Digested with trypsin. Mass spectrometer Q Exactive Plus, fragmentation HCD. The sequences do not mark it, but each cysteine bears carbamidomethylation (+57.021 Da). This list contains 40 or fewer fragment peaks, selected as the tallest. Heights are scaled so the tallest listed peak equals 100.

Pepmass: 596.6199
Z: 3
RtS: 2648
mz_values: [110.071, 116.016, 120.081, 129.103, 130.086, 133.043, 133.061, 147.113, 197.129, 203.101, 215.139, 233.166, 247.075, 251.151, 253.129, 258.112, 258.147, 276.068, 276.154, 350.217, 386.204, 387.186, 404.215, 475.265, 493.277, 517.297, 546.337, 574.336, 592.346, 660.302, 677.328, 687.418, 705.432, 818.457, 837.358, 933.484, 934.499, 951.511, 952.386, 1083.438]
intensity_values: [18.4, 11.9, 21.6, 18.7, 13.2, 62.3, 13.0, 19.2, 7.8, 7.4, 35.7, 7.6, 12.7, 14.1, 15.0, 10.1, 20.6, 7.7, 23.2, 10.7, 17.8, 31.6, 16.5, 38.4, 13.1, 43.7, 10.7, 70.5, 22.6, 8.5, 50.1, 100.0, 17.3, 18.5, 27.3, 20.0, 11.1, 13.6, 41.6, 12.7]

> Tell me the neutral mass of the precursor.
1786.838 Da [(m/z − 1.00728) × 3].

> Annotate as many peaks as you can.
147.113 (y1); 276.154 (y2); 404.215 (y3); 517.297 (y4); 677.328 (y5); 837.358 (y6); 952.386 (y7); 1083.438 (y8); 493.277 (b4); 592.346 (b5); 705.432 (b6); 129.103 (y1-H2O); 130.086 (y1-NH3); 258.147 (y2-H2O); 386.204 (y3-H2O); 387.186 (y3-NH3); 660.302 (y5-NH3); 475.265 (b4-H2O); 574.336 (b5-H2O); 687.418 (b6-H2O); 818.457 (b7-H2O); 933.484 (b8-H2O); 215.139 (a2); 247.075 (int MD); 251.151 (int IH); 350.217 (int IHV); 110.071 (imm(H)); 133.043 (imm(C(cam)))

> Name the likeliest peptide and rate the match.
EIIHVLMDCCLQEK
Assignment confidence: very strong